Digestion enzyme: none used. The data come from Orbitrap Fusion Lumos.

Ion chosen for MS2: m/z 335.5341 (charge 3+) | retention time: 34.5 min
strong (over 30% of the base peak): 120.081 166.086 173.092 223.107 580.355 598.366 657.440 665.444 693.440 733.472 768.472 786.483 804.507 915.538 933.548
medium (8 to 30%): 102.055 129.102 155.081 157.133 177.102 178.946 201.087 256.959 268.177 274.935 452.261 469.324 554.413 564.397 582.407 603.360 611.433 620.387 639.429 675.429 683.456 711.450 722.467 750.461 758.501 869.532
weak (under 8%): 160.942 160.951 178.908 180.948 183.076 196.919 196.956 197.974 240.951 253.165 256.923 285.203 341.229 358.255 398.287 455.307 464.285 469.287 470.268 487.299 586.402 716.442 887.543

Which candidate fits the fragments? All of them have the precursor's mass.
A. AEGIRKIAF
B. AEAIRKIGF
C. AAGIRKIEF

Choose B, AEAIRKIGF. Per candidate, the matched b and y ions number 5 for A, 8 for B and 3 for C.

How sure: very high
Annotated peaks: y7 = 804.51; F immonium = 120.08; y1 = 166.09; y8 = 933.55; a2 = 173.09; y8-H2O = 915.54; y6 = 733.47; y2 = 223.11; y5 = 620.39; internal-AIRK = 469.32; y5-NH3 = 603.36; b2 = 201.09; E immonium = 102.06; y4 = 464.29; y6-NH3 = 716.44; internal-AIR = 341.23; internal-IRK = 398.29; b2-H2O = 183.08; internal-EAIR = 470.27; internal-RKIG = 455.31